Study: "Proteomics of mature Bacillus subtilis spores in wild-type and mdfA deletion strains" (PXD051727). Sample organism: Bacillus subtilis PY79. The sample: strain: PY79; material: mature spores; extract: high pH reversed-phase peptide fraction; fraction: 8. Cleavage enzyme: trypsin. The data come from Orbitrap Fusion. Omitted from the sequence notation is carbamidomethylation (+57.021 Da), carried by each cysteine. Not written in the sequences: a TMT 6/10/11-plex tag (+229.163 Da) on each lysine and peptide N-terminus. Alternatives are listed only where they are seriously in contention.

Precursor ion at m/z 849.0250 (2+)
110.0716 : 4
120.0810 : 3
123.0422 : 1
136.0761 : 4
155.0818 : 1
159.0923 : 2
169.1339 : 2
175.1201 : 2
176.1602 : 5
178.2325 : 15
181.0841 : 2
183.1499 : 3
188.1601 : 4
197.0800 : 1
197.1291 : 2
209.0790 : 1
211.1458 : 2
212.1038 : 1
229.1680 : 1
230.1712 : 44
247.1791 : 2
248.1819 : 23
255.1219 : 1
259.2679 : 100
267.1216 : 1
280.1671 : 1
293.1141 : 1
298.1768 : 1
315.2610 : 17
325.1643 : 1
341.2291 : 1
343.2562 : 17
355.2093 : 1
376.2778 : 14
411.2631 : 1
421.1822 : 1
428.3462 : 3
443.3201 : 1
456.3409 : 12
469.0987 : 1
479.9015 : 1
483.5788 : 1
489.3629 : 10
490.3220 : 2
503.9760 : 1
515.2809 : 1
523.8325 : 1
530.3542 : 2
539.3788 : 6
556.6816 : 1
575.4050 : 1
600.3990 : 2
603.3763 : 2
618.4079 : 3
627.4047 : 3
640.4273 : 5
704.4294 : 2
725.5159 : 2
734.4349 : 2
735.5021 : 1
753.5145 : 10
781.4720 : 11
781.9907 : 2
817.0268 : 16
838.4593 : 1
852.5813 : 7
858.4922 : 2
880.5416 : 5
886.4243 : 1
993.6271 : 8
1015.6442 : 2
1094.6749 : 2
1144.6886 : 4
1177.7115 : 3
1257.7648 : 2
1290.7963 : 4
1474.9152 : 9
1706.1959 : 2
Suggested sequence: ILM(+15.99)TLVYELK, fairly high
Theoretical neutral mass: 1696.0251 Da | Mass error: +6.1 ppm | Backbone bonds with an ion: 9 of 9 | Protein: Acetyl-CoA acetyltransferase (mmgA, P45855) | Position in protein: 358-367 | Taxon: Bacillus subtilis
Assigned peaks:
ion	m/z
y1	376.2778
y2	489.3629
y3	618.4079
y4	781.4720
y5	880.5416
y6	993.6271
y7	1094.6749
b1	343.2562
b2	456.3409
b3	603.3763
b4	704.4294
y3-H2O	600.3990
y8-CH4SO	1177.7115
y9-CH4SO	1290.7963
b3-CH4SO	539.3788
b4-CH4SO	640.4273
b5-CH4SO	753.5145
b6-CH4SO	852.5813
b7-CH4SO	1015.6442
b8-CH4SO	1144.6886
a1	315.2610
a2	428.3462
p-CH4SO²⁺	817.0268
Y immonium	136.0761
tag ion	230.1712